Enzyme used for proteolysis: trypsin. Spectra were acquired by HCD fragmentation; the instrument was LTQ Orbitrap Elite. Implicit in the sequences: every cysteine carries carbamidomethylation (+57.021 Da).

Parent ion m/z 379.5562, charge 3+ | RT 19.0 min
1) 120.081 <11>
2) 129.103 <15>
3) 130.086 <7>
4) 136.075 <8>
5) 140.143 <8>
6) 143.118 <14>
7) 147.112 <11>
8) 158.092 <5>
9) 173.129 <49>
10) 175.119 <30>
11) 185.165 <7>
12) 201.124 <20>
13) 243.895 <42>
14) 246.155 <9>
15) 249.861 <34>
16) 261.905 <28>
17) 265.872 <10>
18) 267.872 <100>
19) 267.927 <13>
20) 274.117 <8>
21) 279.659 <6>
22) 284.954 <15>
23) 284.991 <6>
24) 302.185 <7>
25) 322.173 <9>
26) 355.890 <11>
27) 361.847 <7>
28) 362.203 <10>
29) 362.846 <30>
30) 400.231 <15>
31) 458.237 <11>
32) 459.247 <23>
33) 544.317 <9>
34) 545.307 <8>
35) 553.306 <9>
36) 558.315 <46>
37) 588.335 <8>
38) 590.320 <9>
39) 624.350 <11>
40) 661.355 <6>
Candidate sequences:
* IARPDALPGAR	90%
Modified residues: none; Molecular formula: C49H85N17O14; Calculated mass: 1135.6462 Da; Cleavages seen: 5 of 10; Observed mass: 1135.647 Da
Explained peaks: {"158.092": "y1-NH3", "175.119": "y1", "246.155": "y2", "400.231": "y4", "553.306": "b5", "624.350": "b6"}